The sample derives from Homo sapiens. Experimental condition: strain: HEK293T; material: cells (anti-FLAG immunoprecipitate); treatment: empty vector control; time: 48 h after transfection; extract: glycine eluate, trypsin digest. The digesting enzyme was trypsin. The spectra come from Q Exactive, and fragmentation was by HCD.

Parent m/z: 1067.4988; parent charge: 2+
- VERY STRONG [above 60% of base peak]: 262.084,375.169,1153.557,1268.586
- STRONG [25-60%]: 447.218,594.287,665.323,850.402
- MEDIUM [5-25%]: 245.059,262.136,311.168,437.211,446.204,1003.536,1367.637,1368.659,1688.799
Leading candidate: M(ox)NLASSFVN(deam)GFVNAAFGQDK 99%
Modified residues: oxidation on M1 and deamidation on N9; Elemental formula: C94H140N24O31S; Theoretical neutral mass: 2132.9837 Da; Error: -0.3 ppm; Bonds covered: 10 of 19; Protein match: 26S proteasome non-ATPase regulatory subunit 2 (PSMD2, Q13200); Residues: 370-389; Measured neutral mass: 2132.983 Da
Annotation: 245.059 b2-17, 262.084 b2, 262.136 y2, 311.168 b3-64, 375.169 b3, 446.204 b4, 447.218 y4, 594.287 y5, 665.323 y6, 850.402 y8, 1153.557 y11, 1268.586 y12, 1688.799 y16